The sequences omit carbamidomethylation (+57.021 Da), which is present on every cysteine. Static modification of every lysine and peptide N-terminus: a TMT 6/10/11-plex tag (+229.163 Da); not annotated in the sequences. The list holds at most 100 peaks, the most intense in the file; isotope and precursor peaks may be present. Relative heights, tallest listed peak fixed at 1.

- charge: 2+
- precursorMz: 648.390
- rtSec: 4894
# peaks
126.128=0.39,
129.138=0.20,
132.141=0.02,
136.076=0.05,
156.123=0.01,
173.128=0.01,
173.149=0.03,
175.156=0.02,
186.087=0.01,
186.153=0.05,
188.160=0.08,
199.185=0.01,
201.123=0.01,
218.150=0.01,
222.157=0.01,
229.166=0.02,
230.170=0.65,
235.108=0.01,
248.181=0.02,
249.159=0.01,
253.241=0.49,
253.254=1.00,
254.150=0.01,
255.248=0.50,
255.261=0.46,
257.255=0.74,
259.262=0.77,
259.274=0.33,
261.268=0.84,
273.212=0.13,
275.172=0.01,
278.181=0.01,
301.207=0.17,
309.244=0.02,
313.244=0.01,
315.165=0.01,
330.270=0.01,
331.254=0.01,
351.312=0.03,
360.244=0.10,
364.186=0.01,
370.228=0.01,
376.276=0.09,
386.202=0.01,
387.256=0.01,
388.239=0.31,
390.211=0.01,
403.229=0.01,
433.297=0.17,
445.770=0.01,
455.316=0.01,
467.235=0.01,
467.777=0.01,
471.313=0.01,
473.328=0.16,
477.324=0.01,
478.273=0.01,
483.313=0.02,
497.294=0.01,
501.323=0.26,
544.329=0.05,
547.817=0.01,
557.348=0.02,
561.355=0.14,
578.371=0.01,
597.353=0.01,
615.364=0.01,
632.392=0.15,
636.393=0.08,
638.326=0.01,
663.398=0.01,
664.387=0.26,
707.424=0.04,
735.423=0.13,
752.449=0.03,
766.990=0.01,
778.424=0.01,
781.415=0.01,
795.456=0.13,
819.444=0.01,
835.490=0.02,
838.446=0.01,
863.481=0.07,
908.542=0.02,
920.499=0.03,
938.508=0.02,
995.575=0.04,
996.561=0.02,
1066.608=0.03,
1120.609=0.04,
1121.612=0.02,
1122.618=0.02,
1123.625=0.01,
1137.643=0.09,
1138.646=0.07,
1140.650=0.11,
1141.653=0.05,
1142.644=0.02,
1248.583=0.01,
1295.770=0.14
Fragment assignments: y1+ +K = 376.276 | y2+ +G = 433.297 | y3+ +Q = 561.355 | y4+ +A = 632.392 | y5+ +Y = 795.456 | y6+ +L = 908.542 | y7+ +S = 995.575 | b1+ +A = 301.207 | b2+ +S = 388.239 | b3+ +L = 501.323 | b4+ +Y = 664.387 | b5+ +A = 735.423 | b6+ +Q = 863.481 | b7+ +G = 920.499 | y3-NH3+ = 544.329 | y4-NH3+ = 615.364 | y5-NH3+ = 778.424 | b2-H2O+ = 370.228 | b3-H2O+ = 483.313 | a1+ = 273.212 | a2+ = 360.244 | a3+ = 473.328 | a4+ = 636.393 | a5+ = 707.424 | a6+ = 835.490 | prec+ = 1295.770 | internal SLY = 364.186 | Y immonium = 136.076 | whole tag = 230.170 | tag reporter = 126.128 | tag reporter = 129.138
Putative peptide: ASLYAQGK (confidence 0.99)
Chemical formula: C53[13C]8H100N12[15N]2O16
Intensity explained: 39%
Bond coverage: 7 of 7
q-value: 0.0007
Taxon: Mytilus galloprovincialis
Observed mass: 1294.765 Da
Residues the ladder does not order: none

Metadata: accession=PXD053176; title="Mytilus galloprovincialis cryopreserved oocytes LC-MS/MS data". Organism of origin: Mytilus galloprovincialis. Conditions of this sample: material: oocytes; multiplexed conditions: seawater control, DMSO 1.5 M, ethylene glycol 1.5 M, each cryoprotectant with flash freezing or monitored slow freezing; fraction: 5. Protein digestion was performed with trypsin. Recorded on LTQ Orbitrap Elite.